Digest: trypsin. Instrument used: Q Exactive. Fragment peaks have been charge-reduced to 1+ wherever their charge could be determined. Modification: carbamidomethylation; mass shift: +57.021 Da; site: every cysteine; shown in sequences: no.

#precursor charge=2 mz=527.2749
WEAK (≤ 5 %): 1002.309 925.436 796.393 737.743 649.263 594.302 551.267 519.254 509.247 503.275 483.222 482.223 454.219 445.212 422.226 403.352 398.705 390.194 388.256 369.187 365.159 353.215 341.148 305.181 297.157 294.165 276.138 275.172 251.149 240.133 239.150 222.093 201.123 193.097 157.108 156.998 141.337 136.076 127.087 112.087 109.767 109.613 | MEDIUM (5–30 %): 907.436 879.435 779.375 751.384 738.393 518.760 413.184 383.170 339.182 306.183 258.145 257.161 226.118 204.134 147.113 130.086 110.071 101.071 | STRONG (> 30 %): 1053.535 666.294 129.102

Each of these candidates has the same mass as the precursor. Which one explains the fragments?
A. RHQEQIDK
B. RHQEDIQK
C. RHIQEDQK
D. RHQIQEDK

B
The counts of b and y ions that match are 8 for A, 13 for B, 7 for C and 5 for D.

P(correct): 99%
Annotation: b5 at 666.294 | precursor at 1053.535 | y1-H2O at 129.102 | y1 at 147.113 | b6 at 779.375 | y2-NH3 at 258.145 | b7 at 907.436 | y1-NH3 at 130.086 | immonium Q at 101.071 | a6 at 751.384 | y7-H2O at 879.435 | immonium H at 110.071 | y2-H2O at 257.161 | precursor-NH3++ at 518.760 | y3 at 388.256 | b4 at 551.267 | b4++ at 276.138 | b5-NH3 at 649.263 | y2 at 275.172 | immonium R-NH3 at 112.087 | b2 at 294.165 | b7++ at 454.219 | b3 at 422.226 | b6++ at 390.194 | b7-H2O++ at 445.212 | y4 at 503.275